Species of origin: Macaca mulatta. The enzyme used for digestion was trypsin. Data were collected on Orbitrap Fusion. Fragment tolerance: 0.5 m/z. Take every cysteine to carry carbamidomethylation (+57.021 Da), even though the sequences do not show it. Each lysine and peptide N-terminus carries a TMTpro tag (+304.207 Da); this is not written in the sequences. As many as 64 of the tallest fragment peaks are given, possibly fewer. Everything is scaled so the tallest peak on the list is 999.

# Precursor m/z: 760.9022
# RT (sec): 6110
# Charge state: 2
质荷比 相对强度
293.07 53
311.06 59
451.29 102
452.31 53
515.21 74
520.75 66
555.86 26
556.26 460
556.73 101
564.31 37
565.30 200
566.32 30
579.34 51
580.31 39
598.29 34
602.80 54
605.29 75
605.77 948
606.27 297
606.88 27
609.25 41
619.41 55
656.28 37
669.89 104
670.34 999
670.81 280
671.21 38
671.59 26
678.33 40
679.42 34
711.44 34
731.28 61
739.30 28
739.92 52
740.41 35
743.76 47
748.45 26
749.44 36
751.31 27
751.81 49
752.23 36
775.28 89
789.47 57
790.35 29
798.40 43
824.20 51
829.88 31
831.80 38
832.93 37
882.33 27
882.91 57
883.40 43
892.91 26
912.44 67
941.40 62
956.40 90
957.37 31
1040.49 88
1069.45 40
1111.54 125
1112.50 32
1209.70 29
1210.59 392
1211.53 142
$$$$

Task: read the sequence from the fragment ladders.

Precursor record: m/z 760.9022 | charge 2+ | neutral mass 1519.790 Da.

Start at 19.018 (water plus a proton) and follow the y series from the C-terminus:
y2 311.06: +292.04 = possibly E + Y (order not shown)
y ion 609.25: +298.19 = a stretch that the mass alone does not identify
y ion 956.40: +347.15 = a stretch that the mass alone does not identify
y ion 1069.45: +113.05 = L/I
MH+ exceeds the last y ion by 451.35, corresponding to F with the terminal +304.21

b ladder, starting at 1.007 for a proton, read from the N-terminus:
b2 565.30: +564.29 = possibly E + M, or F + L/I, or L/I + M(+15.99), or P + Y, after taking off the terminal +304.21 (order not shown)
b4 749.44: +184.14 = possibly A + L/I, or P + S (order not shown)
b5 912.44: +163.00 = Y
b6 1040.49: +128.05 = Q
b7 1111.54: +71.05 = A
b8 1210.59: +99.05 = V
(MH+ - H2O) less the final b ion: 292.20 = possibly E + Y (order not shown)

These steps get as far as FL(184.14 Da)YQAV(292.04 Da), leaving the gaps open. Each L may be isoleucine.

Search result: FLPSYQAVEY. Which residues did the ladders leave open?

The gap of 184.14 is PS, calculated 184.085.
The gap of 292.04 is EY, calculated 292.106.
The peptide's calculated mass is 1519.788 Da.

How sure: 99%
Peaks accounted for: 311.06 (y2 +EY) | 609.25 (y5 +QAV) | 956.40 (y8 +PSY) | 1069.45 (y9 +L) | 565.30 (b2 +FL) | 749.44 (b4 +PS) | 912.44 (b5 +Y) | 1040.49 (b6 +Q) | 1111.54 (b7 +A) | 1210.59 (b8 +V) | 293.07 (y2-H2O) | 731.28 (b4-H2O) | 751.81 (parent-H2O^2) | 566.32 (b2 M+1) | 957.37 (y8 M+1) | 1112.50 (b7 M+1) | 1211.53 (b8 M+1)